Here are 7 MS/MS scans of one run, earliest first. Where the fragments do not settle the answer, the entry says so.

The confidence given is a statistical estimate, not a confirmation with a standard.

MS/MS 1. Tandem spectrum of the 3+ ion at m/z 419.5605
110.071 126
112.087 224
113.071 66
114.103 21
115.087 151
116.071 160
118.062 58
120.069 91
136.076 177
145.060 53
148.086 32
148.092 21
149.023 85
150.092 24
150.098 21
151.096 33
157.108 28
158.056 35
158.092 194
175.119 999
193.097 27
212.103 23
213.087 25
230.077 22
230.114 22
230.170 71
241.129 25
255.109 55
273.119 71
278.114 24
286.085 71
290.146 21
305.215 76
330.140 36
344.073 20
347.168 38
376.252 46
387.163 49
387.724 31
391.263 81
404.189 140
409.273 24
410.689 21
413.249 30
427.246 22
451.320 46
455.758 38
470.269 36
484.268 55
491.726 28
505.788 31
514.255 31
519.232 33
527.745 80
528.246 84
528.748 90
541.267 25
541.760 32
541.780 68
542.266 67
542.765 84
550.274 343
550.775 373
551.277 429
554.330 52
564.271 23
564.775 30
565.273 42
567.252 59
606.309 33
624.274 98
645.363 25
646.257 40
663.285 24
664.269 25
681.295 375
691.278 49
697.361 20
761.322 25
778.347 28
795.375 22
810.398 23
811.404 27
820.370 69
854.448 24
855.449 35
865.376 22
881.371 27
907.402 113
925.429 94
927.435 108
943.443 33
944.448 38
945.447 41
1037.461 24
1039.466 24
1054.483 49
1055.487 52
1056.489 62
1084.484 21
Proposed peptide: (tmtpro)-SR(me2)GGYGGDR (very likely)
Chemical formula: C46[13C]7H86N16[15N]2O17; Intensity explained: 38%; Residues the ladder does not order: S1-R2
Peaks accounted for: 175.119 [y1 +R] | 290.146 [y2 +D] | 347.168 [y3 +G] | 404.189 [y4 +G] | 567.252 [y5 +Y] | 624.274 [y6 +G] | 681.295 [y7 +G] | 427.246 [b5²⁺] | 455.758 [b6²⁺ +G] | 484.268 [b7²⁺ +G] | 541.780 [b8²⁺ +D] | 157.108 [y1-H2O] | 158.092 [y1-NH3] | 273.119 [y2-NH3] | 330.140 [y3-NH3] | 387.163 [y4-NH3] | 663.285 [y7-H2O] | 664.269 [y7-NH3] | 230.077 [internal GGD] | 278.114 [internal GGY] | 112.087 [imm R-NH3] | 136.076 [imm Y] | 305.215 [whole tag]

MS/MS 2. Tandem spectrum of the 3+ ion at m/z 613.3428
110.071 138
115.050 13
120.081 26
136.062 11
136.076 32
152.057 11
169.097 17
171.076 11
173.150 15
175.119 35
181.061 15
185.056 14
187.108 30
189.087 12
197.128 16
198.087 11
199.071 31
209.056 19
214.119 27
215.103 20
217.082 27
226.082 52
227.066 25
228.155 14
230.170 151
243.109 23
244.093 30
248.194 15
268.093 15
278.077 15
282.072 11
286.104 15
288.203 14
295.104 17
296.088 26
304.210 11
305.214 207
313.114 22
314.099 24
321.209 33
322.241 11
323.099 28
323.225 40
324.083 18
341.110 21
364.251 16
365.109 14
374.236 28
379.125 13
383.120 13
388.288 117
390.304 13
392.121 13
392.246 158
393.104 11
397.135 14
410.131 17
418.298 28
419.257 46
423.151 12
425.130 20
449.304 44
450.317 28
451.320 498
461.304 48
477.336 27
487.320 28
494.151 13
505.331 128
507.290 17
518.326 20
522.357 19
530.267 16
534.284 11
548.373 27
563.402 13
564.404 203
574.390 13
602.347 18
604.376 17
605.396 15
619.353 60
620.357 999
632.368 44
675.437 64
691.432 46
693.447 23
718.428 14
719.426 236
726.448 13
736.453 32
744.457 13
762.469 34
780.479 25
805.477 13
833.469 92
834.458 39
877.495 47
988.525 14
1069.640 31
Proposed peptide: no confident match

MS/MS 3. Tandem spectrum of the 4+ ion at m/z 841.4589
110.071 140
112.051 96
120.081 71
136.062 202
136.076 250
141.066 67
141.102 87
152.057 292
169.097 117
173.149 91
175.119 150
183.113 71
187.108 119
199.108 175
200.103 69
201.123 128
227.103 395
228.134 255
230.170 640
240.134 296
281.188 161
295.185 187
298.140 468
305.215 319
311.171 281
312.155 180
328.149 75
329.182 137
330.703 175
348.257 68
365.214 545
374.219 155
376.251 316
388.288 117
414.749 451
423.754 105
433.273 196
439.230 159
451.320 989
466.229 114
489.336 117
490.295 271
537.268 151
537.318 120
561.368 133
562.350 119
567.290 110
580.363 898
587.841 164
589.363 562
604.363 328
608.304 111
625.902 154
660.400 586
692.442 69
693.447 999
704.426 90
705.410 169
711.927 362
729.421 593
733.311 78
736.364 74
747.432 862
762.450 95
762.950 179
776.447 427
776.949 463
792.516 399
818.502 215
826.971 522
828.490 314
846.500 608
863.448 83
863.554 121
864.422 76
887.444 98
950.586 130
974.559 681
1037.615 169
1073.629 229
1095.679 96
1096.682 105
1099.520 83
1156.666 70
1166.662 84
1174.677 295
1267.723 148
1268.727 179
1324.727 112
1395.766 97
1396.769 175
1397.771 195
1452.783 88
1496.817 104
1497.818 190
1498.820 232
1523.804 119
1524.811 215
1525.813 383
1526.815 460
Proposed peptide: (tmtpro)-QGVASVQVTPEAPAAAQQGTESSAVLEK(tmtpro) picked at isotope +1 (near certain)
Chemical formula: C132[13C]14H243N35[15N]4O50; Intensity explained: 50%; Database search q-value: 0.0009; Residues the ladder does not order: P10-Q17, G19-T20
Peaks accounted for: 451.320 [y1 +K(tmtpro)] | 580.363 [y2 +E] | 693.447 [y3 +L] | 792.516 [y4 +V] | 863.554 [y5 +A] | 950.586 [y6 +S] | 1037.615 [y7 +S] | 1166.662 [y8 +E] | 1324.727 [y10 +GT] | 1452.783 [y11 +Q] | 433.273 [b1 +(tmtpro)-Q] | 490.295 [b2 +G] | 589.363 [b3 +V] | 660.400 [b4 +A] | 747.432 [b5 +S] | 846.500 [b6 +V] | 974.559 [b7 +Q] | 1073.629 [b8 +V] | 1174.677 [b9 +T] | 562.350 [y2-H2O] | 729.421 [b5-H2O] | 828.490 [b6-H2O] | 1156.666 [b9-H2O] | 561.368 [a3] | 818.502 [a6] | 228.134 [internal GVA] | 240.134 [internal APA] | 298.140 [internal PEA] | 311.171 [internal APAA] | 328.149 [internal TPE] | 329.182 [internal QVT] | 439.230 [internal PAAAQ] | 466.229 [internal PEAPA] | 537.268 [internal PEAPAA] | 567.290 [internal PAAAQQ] | 305.215 [whole tag]

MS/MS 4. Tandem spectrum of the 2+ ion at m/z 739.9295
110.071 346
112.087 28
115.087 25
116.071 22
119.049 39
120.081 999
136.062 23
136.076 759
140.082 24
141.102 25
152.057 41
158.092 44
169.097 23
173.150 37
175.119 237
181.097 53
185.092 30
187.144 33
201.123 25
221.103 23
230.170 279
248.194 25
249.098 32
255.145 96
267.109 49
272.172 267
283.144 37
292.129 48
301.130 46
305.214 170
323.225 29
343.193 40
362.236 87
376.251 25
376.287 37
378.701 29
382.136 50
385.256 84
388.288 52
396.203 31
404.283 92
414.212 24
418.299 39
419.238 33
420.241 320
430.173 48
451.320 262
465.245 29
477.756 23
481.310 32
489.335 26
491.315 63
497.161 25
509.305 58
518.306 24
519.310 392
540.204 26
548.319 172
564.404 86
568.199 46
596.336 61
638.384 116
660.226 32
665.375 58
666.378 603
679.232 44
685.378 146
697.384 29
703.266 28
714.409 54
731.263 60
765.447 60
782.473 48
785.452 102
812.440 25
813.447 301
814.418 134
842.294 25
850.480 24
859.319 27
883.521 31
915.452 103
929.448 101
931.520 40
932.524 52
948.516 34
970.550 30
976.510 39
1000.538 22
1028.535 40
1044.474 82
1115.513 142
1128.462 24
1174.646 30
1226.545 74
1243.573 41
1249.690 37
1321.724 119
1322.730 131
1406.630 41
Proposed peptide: (tmtpro)-GFSTW(diox)LK(tmtpro) (likely)
Peaks accounted for: 451.320 [y1 +K(tmtpro)] | 564.404 [y2 +L] | 782.473 [y3 +W(diox)] | 883.521 [y4 +T] | 970.550 [y5 +S] | 362.236 [b1 +(tmtpro)-G] | 509.305 [b2 +F] | 596.336 [b3 +S] | 697.384 [b4 +T] | 915.452 [b5 +W(diox)] | 1028.535 [b6 +L] | 765.447 [y3-NH3] | 481.310 [a2] | 1000.538 [a6] | 120.081 [imm F] | 305.214 [whole tag]

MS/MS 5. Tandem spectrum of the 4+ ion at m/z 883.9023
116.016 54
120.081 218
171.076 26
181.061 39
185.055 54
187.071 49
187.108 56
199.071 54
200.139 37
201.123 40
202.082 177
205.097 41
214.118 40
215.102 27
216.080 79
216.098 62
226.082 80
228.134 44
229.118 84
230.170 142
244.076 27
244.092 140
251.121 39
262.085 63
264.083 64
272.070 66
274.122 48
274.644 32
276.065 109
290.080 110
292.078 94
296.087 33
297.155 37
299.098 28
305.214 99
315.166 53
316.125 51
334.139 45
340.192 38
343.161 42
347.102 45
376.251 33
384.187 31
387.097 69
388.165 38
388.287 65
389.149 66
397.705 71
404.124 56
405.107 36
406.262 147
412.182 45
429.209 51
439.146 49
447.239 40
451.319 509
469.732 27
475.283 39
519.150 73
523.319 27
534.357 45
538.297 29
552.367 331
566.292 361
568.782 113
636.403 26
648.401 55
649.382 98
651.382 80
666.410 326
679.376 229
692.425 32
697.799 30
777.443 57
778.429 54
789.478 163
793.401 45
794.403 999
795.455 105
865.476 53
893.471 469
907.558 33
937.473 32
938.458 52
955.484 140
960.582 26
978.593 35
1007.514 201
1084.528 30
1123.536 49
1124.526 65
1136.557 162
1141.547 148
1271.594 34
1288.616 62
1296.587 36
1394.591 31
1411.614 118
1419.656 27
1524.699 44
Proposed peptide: (tmtpro)-TC(cam)IDVNEC(cam)DLNSNIC(cam)MFGEC(cam)ENTK(tmtpro) picked at isotope +1 (near certain)
Chemical formula: C131[13C]14H233N35[15N]4O52S5; Intensity explained: 84%; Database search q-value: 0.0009; Residues the ladder does not order: N11-C15
Peaks accounted for: 451.319 [y1 +K(tmtpro)] | 552.367 [y2 +T] | 666.410 [y3 +N] | 795.455 [y4 +E] | 955.484 [y5 +C(cam)] | 1084.528 [y6 +E] | 1141.547 [y7 +G] | 1288.616 [y8 +F] | 1419.656 [y9 +M] | 406.262 [b1 +(tmtpro)-T] | 566.292 [b2 +C(cam)] | 679.376 [b3 +I] | 794.403 [b4 +D] | 893.471 [b5 +V] | 1007.514 [b6 +N] | 1136.557 [b7 +E] | 1296.587 [b8 +C(cam)] | 1411.614 [b9 +D] | 1524.699 [b10 +L] | 534.357 [y2-H2O] | 648.401 [y3-H2O] | 649.382 [y3-NH3] | 777.443 [y4-H2O] | 778.429 [y4-NH3] | 937.473 [y5-H2O] | 938.458 [y5-NH3] | 469.732 [y5-NH3²⁺] | 1123.536 [y7-H2O] | 1124.526 [y7-NH3] | 1271.594 [y8-NH3] | 1394.591 [b9-NH3] | 538.297 [a2] | 651.382 [a3] | 865.476 [a5] | 187.071 [internal GE] | 187.108 [internal DV-CO] | 200.139 [internal LN-CO] | 201.123 [internal ID-CO] | 202.082 [internal NS] | 205.097 [internal FG] | 214.118 [internal VN] | 215.102 [internal DV] | 216.098 [internal NT] | 226.082 [internal NE-H2O] | 228.134 [internal LN] | 229.118 [internal ID] | 244.092 [internal NE] | 262.085 [internal EC(cam)-CO] | 264.083 [internal C(cam)M-CO] | 272.070 [internal EC(cam)-H2O] | 274.122 [internal C(cam)I] | 276.065 [internal C(cam)D] | 290.080 [internal EC(cam)] | 292.078 [internal C(cam)M] | 297.155 [internal LNS-H2O] | 315.166 [internal LNS] | 316.125 [internal NSN] | 334.139 [internal FGE] | 343.161 [internal VNE] | 347.102 [internal GEC(cam)] | 387.097 [internal EC(cam)D-H2O] | 388.165 [internal NIC(cam)] | 389.149 [internal C(cam)ID] | 404.124 [internal NEC(cam)] | 405.107 [internal EC(cam)D] | 429.209 [internal LNSN] | 439.146 [internal C(cam)MF] | 519.150 [internal NEC(cam)D] | 120.081 [imm F] | 305.214 [whole tag]

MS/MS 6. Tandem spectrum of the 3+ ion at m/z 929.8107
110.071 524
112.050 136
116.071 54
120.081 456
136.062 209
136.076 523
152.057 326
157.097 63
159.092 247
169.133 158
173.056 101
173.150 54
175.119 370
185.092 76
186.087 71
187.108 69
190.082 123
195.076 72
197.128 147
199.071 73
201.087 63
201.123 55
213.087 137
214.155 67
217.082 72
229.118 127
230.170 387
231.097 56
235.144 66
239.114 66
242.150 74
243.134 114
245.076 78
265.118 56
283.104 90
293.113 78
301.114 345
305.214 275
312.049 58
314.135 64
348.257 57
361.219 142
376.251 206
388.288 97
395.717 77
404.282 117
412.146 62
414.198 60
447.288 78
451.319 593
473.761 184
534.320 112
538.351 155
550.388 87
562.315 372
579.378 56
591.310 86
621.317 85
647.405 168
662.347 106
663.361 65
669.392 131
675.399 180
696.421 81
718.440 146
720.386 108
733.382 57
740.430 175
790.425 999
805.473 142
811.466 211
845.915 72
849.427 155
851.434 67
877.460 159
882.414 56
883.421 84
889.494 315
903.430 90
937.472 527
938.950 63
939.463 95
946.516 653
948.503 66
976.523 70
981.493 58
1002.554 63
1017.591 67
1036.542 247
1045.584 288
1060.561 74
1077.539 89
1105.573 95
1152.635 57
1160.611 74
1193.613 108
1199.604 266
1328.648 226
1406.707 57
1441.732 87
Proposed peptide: (tmtpro)-AADLDVGVN(deam)GQIEYVFGAATESVR picked at isotope +1 (very likely)
Chemical formula: C116[13C]7H193N29[15N]2O42; Intensity explained: 54%; Residues the ladder does not order: G10-Q11, F16-G17, T20-E21, S22-V23
Peaks accounted for: 175.119 [y1 +R] | 361.219 [y3 +SV] | 591.310 [y5 +TE] | 662.347 [y6 +A] | 733.382 [y7 +A] | 937.472 [y9 +FG] | 1036.542 [y10 +V] | 1199.604 [y11 +Y] | 1328.648 [y12 +E] | 1441.732 [y13 +I] | 376.251 [b1 +(tmtpro)-A] | 447.288 [b2 +A] | 562.315 [b3 +D] | 675.399 [b4 +L] | 790.425 [b5 +D] | 889.494 [b6 +V] | 946.516 [b7 +G] | 1045.584 [b8 +V] | 1160.611 [b9 +N(deam)] | 348.257 [a1] | 534.320 [a3] | 647.405 [a4] | 1017.591 [a8] | 157.097 [internal VG] | 173.056 [internal N(deam)G] | 186.087 [internal GQ] | 187.108 [internal SV] | 199.071 [internal ES-H2O] | 201.123 [internal DL-CO] | 213.087 [internal TE-H2O] | 214.155 [internal QI-CO] | 217.082 [internal ES] | 229.118 [internal DL] | 231.097 [internal TE] | 242.150 [internal QI] | 243.134 [internal IE] | 265.118 [internal EY-CO] | 293.113 [internal EY] | 301.114 [internal N(deam)GQ] | 414.198 [internal N(deam)GQI] | 120.081 [imm F] | 136.076 [imm Y] | 305.214 [whole tag]

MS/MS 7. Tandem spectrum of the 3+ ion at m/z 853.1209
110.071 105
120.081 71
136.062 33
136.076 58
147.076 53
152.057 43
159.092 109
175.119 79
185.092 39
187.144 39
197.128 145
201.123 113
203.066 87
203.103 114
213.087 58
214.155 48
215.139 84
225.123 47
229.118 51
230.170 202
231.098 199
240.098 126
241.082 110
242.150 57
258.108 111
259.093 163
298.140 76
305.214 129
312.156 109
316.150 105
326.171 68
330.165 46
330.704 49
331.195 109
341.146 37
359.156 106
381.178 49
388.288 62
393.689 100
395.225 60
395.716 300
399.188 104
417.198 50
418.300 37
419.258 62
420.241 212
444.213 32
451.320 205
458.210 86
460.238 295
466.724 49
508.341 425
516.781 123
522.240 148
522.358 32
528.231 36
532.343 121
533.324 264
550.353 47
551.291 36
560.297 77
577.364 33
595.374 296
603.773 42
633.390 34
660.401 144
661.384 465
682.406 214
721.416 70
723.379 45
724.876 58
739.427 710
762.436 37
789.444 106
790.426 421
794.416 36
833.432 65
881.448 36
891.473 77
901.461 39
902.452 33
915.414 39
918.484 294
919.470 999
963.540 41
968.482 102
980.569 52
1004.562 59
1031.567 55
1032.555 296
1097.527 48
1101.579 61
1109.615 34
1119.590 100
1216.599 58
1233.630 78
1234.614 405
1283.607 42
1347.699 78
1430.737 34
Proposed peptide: (tmtpro)-N(deam)LQEEISDLTEQLGSSGK(tmtpro) (very likely)
Chemical formula: C96[13C]14H183N23[15N]4O41; Intensity explained: 66%; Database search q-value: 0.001; Residues the ladder does not order: Q12-L13
Peaks accounted for: 451.320 [y1 +K(tmtpro)] | 508.341 [y2 +G] | 595.374 [y3 +S] | 682.406 [y4 +S] | 739.427 [y5 +G] | 980.569 [y7 +QL] | 1109.615 [y8 +E] | 420.241 [b1 +(tmtpro)-N(deam)] | 533.324 [b2 +L] | 661.384 [b3 +Q] | 790.426 [b4 +E] | 919.470 [b5 +E] | 1032.555 [b6 +I] | 1119.590 [b7 +S] | 1234.614 [b8 +D] | 1347.699 [b9 +L] | 577.364 [y3-H2O] | 721.416 [y5-H2O] | 963.540 [y7-NH3] | 901.461 [b5-H2O] | 1101.579 [b7-H2O] | 1216.599 [b8-H2O] | 1430.737 [b10-H2O] | 633.390 [a3] | 762.436 [a4] | 891.473 [a5] | 1004.562 [a6] | 187.144 [internal LT-CO] | 197.128 [internal LT-H2O] | 201.123 [internal IS] | 203.066 [internal SD] | 203.103 [internal TE-CO] | 213.087 [internal TE-H2O] | 214.155 [internal LQ-CO] | 215.139 [internal LT] | 229.118 [internal DL] | 231.098 [internal TE] | 240.098 [internal QE-H2O] | 241.082 [internal EE-H2O] | 242.150 [internal LQ] | 258.108 [internal QE] | 259.093 [internal EE] | 298.140 [internal ISD-H2O] | 312.156 [internal EIS-H2O] | 316.150 [internal ISD] | 330.165 [internal EIS] | 341.146 [internal TEQ-H2O] | 359.156 [internal TEQ] | 417.198 [internal SDLT] | 305.214 [whole tag]

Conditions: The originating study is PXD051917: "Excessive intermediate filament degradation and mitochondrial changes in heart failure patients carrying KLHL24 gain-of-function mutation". Sample origin: Homo sapiens. Protease for the digest: trypsin. MS/MS on Orbitrap Exploris 480, fragmentation by HCD.